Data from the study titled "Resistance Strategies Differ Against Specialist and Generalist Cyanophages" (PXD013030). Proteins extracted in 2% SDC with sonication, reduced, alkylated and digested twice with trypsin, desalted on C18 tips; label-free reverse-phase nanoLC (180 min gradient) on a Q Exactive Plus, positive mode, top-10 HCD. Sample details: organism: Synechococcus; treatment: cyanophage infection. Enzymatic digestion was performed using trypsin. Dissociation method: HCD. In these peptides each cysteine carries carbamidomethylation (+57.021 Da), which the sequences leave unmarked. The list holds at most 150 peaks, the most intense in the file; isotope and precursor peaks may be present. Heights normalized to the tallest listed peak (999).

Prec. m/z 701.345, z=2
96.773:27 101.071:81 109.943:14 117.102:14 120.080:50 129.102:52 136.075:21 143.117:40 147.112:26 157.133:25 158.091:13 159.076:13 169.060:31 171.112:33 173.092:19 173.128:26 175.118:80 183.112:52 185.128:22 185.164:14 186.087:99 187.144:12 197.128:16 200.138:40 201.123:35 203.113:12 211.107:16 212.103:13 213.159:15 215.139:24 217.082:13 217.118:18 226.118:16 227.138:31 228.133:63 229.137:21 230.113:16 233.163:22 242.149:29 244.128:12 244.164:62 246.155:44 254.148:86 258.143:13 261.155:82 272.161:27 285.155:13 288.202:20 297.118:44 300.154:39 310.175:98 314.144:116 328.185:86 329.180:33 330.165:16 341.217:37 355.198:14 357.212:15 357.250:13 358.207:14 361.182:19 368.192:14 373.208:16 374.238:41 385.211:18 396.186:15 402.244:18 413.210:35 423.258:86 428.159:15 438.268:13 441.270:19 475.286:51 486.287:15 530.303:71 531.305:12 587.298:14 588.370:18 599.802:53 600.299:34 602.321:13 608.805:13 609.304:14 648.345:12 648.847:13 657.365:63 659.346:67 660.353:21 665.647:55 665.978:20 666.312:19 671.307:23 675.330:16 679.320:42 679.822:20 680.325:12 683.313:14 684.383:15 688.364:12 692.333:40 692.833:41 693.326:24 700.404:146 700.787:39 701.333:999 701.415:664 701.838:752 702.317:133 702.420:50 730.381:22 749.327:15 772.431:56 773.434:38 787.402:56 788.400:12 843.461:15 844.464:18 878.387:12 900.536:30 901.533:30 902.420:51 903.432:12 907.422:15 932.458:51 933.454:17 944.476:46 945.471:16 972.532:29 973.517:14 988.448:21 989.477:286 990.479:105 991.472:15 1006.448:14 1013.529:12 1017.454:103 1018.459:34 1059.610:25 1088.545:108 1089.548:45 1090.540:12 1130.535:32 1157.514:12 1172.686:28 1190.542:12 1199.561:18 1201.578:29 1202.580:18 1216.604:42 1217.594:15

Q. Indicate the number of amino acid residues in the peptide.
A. Number of residues: 13.

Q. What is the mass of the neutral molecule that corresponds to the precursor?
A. Subtract 1.00728 from the m/z and multiply the result by 2: 1400.675 Da.

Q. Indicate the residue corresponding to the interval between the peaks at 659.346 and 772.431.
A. For a gap of 113.085, the match is leucine or isoleucine (L/I), with residue mass 113.084.

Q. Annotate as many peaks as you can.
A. 175.118 y1 +R, 288.202 y2 +L, 402.244 y3 +N, 530.303 y5 +GA, 659.346 y6 +E, 772.431 y7 +I, 932.458 y8 +C, 989.477 y9 +G, 1088.545 y10 +V, 1216.604 y11 +Q, 608.805 y11++, 186.087 b2 +GQ, 314.144 b3 +Q, 413.210 b4 +V, 599.802 y11-H2O++, 169.060 b2-NH3, 297.118 b3-NH3, 396.186 b4-NH3, 158.091 a2, 692.333 precursor-H2O++, 692.833 precursor-NH3++, 285.155 int QVG, 300.154 int IEG, 101.071 imm Q, 531.305 y5 isotope, 600.299 y11-H2O++ isotope, 609.304 y11++ isotope, 660.353 y6 isotope, 773.434 y7 isotope, 933.454 y8 isotope, 990.479 y9 isotope, 1089.548 y10 isotope

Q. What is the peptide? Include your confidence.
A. GQQVGCIEGANLR, 99%